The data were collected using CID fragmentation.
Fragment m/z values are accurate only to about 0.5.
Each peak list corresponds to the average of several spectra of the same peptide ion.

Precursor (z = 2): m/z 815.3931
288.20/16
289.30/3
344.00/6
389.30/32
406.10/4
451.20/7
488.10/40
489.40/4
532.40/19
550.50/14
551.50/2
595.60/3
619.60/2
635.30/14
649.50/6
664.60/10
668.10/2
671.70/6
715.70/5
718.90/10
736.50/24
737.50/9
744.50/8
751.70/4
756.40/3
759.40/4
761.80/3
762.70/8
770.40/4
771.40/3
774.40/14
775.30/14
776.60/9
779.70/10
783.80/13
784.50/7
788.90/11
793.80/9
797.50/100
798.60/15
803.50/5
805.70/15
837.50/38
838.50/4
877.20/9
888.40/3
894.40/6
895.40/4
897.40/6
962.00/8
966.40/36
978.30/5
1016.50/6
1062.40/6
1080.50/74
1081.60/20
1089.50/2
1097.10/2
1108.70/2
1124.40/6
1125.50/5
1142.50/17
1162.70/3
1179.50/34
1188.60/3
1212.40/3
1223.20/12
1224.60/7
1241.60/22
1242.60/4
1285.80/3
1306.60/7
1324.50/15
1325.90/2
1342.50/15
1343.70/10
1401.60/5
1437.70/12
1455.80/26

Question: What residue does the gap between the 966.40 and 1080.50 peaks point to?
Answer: Between the peaks lies a gap of 114.10, matching asparagine (N), for which the residue mass is 114.04.

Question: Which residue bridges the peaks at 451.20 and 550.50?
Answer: A residue mass of 99.07, that of valine (V), matches the observed gap of 99.30.

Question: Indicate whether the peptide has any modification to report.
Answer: Yes, modified as follows: oxidation on M10.

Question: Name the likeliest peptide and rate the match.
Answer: ASEYVNETTM[Oxidation]VTLR - confident

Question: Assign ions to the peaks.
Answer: 389.30 (y_3), 488.10 (y_4), 635.30 (y_5), 736.50 (y_6), 837.50 (y_7), 966.40 (y_8), 1080.50 (y_9), 1179.50 (y_10), 451.20 (b_4), 550.50 (b_5), 664.60 (b_6), 894.40 (b_8), 1142.50 (b_10), 1241.60 (b_11), 1455.80 (b_13), 1062.40 (y_9-H2O), 1162.70 (y_10-NH3), 532.40 (b_5-H2O), 978.30 (b_9-NH3), 1124.40 (b_10-H2O), 1224.60 (b_11-NH3), 1324.50 (b_12-H2O), 1437.70 (b_13-H2O), 288.20 (y_2 or b_3), 1342.50 (b_12 or y_11), 551.50 (b_5 isotope), 737.50 (y_6 isotope), 838.50 (y_7 isotope), 895.40 (b_8 isotope), 1081.60 (y_9 isotope), 1242.60 (b_11 isotope)

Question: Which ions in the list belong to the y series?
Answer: y3, y4, y5, y6, y7, y8, y9 and y10.

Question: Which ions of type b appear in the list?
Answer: b4, b5, b6, b8, b10, b11 and b13.

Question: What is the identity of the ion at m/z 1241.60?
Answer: That's b_11 at m/z 1241.60, in other words the first 11 residues (ASEYVNETTMV), charge 1+.